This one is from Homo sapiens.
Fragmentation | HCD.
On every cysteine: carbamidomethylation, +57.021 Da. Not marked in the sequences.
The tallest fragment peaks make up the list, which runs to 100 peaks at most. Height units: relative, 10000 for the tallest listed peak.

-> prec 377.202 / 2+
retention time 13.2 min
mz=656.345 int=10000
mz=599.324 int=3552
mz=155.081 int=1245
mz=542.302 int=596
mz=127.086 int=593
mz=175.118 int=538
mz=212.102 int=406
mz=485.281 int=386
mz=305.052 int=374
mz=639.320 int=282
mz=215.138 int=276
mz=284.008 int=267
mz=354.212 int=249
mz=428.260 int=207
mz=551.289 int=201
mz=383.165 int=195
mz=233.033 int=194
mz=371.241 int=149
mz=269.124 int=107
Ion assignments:
m/z 656.345: y8
m/z 599.324: y7
m/z 155.081: b2
m/z 542.302: y6
m/z 127.086: a2
m/z 175.118: y1
m/z 212.102: b3
m/z 485.281: y5
m/z 639.320: y8-17
m/z 354.212: y3-17
m/z 428.260: y4
m/z 383.165: b6
m/z 371.241: y3
m/z 269.124: b4
Rank 1: PGGGGGPVR
Match confidence: 99%
Alternatives: none
Calculated mass: 752.3929 Da | Intensity explained: 93% | Bonds covered: 7 of 8 | From protein: Interferon regulatory factor 2-binding protein 1 (IRF2BP1, Q8IU81) | Protein's organism: Homo sapiens